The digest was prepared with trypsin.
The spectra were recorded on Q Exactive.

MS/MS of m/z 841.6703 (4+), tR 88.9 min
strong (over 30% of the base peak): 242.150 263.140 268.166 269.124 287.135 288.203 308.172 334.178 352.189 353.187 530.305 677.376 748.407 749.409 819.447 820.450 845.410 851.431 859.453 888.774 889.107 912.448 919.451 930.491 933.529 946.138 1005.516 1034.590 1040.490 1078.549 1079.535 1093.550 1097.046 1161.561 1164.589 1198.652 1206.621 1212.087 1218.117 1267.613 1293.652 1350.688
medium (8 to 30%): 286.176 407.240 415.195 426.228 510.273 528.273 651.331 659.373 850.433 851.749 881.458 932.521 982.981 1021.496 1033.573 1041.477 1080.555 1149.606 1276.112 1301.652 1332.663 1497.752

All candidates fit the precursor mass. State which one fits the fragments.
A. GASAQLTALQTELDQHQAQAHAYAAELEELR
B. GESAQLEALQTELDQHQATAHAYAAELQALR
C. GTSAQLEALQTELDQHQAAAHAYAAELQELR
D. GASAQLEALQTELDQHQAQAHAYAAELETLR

Answer: A
In terms of matched b and y ions, the counts are 22 for A, 1 for B, 1 for C and 5 for D.

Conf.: 99%
Peaks accounted for:
268.166 → int LTA-H2O
269.124 → b4-H2O
286.176 → int LTA
287.135 → b4
288.203 → y2
415.195 → b5
510.273 → b6-H2O
528.273 → b6
651.331 → y11++
659.373 → y5
850.433 → y15++
859.453 → y7
888.774 → y23+++
889.107 → y23+++ isotope
912.448 → y24+++
930.491 → y8
946.138 → y25+++
982.981 → y17++
1040.490 → y18++
1093.550 → y9
1097.046 → y19++
1161.561 → y20++
1164.589 → y10
1212.087 → y21++
1267.613 → y22-NH3++
1276.112 → y22++
1301.652 → y11
1332.663 → y23++
Further peaks fit a co-eluting peptide: ALFGSGDTIAAFGLNAR [z=2] - y5 530.305, y6 677.376, y7 748.407, y8 819.447